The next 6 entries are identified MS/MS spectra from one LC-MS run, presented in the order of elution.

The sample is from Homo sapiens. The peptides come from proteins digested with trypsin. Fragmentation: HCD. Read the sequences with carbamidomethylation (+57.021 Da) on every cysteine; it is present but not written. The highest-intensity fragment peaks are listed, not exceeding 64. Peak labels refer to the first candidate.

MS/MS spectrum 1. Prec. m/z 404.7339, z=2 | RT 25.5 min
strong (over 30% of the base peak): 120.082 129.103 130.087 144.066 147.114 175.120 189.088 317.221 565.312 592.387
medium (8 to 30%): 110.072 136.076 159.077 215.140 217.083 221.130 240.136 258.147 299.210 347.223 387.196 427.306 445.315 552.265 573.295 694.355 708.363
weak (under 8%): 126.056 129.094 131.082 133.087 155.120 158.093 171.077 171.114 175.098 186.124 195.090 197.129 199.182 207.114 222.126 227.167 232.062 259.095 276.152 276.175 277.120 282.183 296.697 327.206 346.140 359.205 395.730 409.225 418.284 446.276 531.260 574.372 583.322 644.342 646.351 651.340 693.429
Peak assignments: y1 (147.11), y3 (317.22), y4 (445.32), y5 (592.39), y5²⁺ (296.70), y6 (693.43), y6²⁺ (347.22), b2 (217.08), y1-H2O (129.10), y1-NH3 (130.09), y3-H2O (299.21), y4-H2O (427.31), b3-H2O (346.14), b5-H2O (531.26), b6-H2O (644.34), a2 (189.09), precursor-H2O²⁺ (395.73), int FKGL (446.28), imm(F) (120.08)
Candidate: DTFKGLK (confidence 0.98)

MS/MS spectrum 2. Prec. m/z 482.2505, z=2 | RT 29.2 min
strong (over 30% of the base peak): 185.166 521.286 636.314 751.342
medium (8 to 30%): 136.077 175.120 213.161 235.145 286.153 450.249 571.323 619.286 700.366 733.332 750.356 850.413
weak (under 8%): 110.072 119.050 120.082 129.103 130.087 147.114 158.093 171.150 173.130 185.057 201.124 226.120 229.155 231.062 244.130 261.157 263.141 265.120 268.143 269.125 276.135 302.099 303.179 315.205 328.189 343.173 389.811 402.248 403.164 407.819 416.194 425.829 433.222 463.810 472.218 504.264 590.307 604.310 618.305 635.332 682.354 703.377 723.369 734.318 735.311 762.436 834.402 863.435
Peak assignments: y1 (175.12), y2 (303.18), y3 (450.25), y4 (521.29), y5 (636.31), y6 (751.34), y7 (850.41), b2 (213.16), b3 (328.19), y1-NH3 (158.09), y2-NH3 (286.15), y3-NH3 (433.22), y4-NH3 (504.26), y5-NH3 (619.29), y6-H2O (733.33), y6-NH3 (734.32), a2 (185.17), int DN[Deamidated] (231.06), int FQ (276.14), int DN[Deamidated]A (302.10), imm(F) (120.08)
Candidate: LVDN[Deamidated]AFQR (confidence 0.99)

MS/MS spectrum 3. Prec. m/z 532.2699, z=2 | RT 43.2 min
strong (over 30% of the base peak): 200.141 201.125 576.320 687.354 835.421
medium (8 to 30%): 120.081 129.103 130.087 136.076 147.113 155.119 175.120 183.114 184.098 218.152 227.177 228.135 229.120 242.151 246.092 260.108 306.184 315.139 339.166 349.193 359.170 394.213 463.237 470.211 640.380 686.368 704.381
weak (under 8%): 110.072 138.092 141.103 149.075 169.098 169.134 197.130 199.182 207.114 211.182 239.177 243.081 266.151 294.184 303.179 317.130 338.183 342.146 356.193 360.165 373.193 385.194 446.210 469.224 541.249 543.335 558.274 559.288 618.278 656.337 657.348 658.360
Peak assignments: y1 (147.11), y2 (218.15), y3 (349.19), y4 (463.24), y5 (576.32), y6 (704.38), y7 (835.42), b2 (229.12), b3 (360.17), y1-H2O (129.10), y1-NH3 (130.09), y2-H2O (200.14), y4-NH3 (446.21), y5-NH3 (559.29), y6-NH3 (687.35), b3-H2O (342.15), b4-H2O (470.21), a2 (201.13), int LN (228.14), int QL (242.15), int NM (246.09), int MQ (260.11), int NMA (317.13), int QLN (356.19), int LMQ (373.19)
Candidate: N[Deamidated]LMQLNMAK (confidence 0.99)

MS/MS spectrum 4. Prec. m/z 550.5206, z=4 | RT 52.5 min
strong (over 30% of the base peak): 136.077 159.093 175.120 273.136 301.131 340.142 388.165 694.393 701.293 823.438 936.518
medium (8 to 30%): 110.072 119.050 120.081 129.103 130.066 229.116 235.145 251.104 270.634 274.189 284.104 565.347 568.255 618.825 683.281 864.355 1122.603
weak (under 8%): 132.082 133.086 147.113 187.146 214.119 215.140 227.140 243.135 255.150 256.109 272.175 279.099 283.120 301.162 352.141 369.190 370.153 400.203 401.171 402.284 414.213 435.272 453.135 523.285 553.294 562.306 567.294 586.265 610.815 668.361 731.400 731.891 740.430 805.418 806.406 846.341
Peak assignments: y1 (175.12), y2 (274.19), y3 (402.28), y4 (565.35), y5 (694.39), y6 (823.44), y7 (936.52), y8 (1122.60), y9²⁺ (618.83), y10²⁺ (668.36), b2 (301.13), b3 (388.17), b5 (586.27), b6 (701.29), b7 (864.36), y6-H2O (805.42), y6-NH3 (806.41), y8-NH3²⁺ (553.29), b2-H2O (283.12), b3-H2O (370.15), b5-H2O (568.26), b6-H2O (683.28), b7-H2O (846.34), a2 (273.14), int VN (214.12), int LE-CO (215.14), int LE (243.14), int YS (251.10), int DY (279.10), int VNW (400.20), int SPTD (401.17), int NWL (414.21), imm(H) (110.07), imm(Y) (136.08), imm(W) (159.09)
Candidate: HYSPTDYVNWLEEYKVR (confidence 0.99)

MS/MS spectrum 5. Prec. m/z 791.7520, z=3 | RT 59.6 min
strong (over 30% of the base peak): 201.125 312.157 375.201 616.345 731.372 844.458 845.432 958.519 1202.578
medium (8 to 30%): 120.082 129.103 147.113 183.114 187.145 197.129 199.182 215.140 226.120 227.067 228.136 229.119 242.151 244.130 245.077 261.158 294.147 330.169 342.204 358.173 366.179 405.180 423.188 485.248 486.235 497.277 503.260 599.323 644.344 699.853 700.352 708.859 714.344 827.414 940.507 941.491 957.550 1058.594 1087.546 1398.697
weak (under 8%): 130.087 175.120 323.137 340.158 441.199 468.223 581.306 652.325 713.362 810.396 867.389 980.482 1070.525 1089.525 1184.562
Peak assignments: y1 (147.11), y2 (261.16), y3 (375.20), y4 (503.26), y5 (616.35), y7 (844.46), y8 (957.55), y9 (1058.59), b5 (497.28), b6 (644.34), b7 (731.37), b10 (1087.55), b11 (1202.58), y1-H2O (129.10), y1-NH3 (130.09), y2-NH3 (244.13), y3-NH3 (358.17), y4-H2O (485.25), y4-NH3 (486.24), y5-NH3 (599.32), b7-H2O (713.36), b7-NH3 (714.34), b8-H2O (827.41), b10-NH3 (1070.53), b11-H2O (1184.56), b13-H2O (1398.70), int LT-CO (187.15), int LT-H2O (197.13), int N[Deamidated]L-CO (201.13), int LT (215.14), int PQ (226.12), int EN[Deamidated]-H2O (227.07), int NL (228.14), int N[Deamidated]L (229.12), int LQ (242.15), int EN[Deamidated] (245.08), int N[Deamidated]LT-H2O (312.16), int N[Deamidated]LT (330.17), int LLD (342.20), imm(F) (120.08)
Candidate: IPQGTFSNLEN[Deamidated]LTLLDLQNNK (confidence 0.98)

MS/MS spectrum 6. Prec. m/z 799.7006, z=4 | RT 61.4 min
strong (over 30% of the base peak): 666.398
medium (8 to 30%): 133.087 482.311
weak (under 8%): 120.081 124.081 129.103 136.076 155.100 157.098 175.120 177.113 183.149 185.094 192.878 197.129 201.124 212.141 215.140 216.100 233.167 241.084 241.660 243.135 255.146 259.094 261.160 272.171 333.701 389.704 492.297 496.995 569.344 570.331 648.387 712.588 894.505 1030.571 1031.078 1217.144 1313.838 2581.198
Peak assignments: y1 (175.12), y2 (272.17), y4 (482.31), y4²⁺ (241.66), y5 (569.34), y6 (666.40), y6²⁺ (333.70), y8 (894.51), b6 (570.33), b18²⁺ (1030.57), y2-NH3 (255.15), y6-H2O (648.39), int PS-CO (157.10), int PS (185.09), int VP (197.13), int LS (201.12), int LE-CO (215.14), int SQ (216.10), int LF-CO (233.17), int EE-H2O (241.08), int LE (243.14), int EE (259.09), int LF (261.16), imm(F) (120.08)
Candidate: GALSQLKKLLFLFLEDNELEEVPSPLPR (confidence 0.90)